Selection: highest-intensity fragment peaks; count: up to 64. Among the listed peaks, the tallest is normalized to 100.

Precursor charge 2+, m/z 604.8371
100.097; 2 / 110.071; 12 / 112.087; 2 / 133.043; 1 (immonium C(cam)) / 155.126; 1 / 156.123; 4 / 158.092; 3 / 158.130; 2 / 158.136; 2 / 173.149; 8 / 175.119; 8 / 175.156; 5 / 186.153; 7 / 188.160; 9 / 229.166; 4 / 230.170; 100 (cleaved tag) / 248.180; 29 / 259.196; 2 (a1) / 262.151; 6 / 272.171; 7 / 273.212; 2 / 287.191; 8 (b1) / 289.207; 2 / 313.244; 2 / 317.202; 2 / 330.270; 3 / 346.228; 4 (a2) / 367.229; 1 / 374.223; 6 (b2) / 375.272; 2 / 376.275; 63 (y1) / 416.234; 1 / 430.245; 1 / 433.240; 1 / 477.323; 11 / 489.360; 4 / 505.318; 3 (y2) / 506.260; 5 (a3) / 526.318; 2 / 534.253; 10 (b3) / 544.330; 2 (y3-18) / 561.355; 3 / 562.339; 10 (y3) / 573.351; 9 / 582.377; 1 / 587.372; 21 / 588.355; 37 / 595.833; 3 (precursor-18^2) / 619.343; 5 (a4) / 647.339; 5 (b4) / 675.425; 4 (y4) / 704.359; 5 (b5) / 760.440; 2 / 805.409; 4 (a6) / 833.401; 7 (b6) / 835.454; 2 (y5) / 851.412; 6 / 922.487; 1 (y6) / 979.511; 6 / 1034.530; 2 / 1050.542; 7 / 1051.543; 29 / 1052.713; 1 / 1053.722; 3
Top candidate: [+229.1629]-GSC[+57.0215]LGEK[+229.1629] (secure, 99%)
Theoretical neutral mass: 1207.6637 Da; Bonds covered: 6 of 6; Protein: Endoglin (eng, A0A669CQW0); Position in protein: 406-412; Organism: Oreochromis niloticus; Precursor neutral mass: 1207.660 Da; Order not fixed by the main ion series: none

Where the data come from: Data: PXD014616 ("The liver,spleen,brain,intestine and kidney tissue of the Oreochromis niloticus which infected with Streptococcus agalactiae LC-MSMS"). Derived from Oreochromis niloticus niloticus. Sample conditions: fraction: 10. The proteins were cleaved with trypsin. The instrument in this experiment was Q Exactive; ions were fragmented by HCD.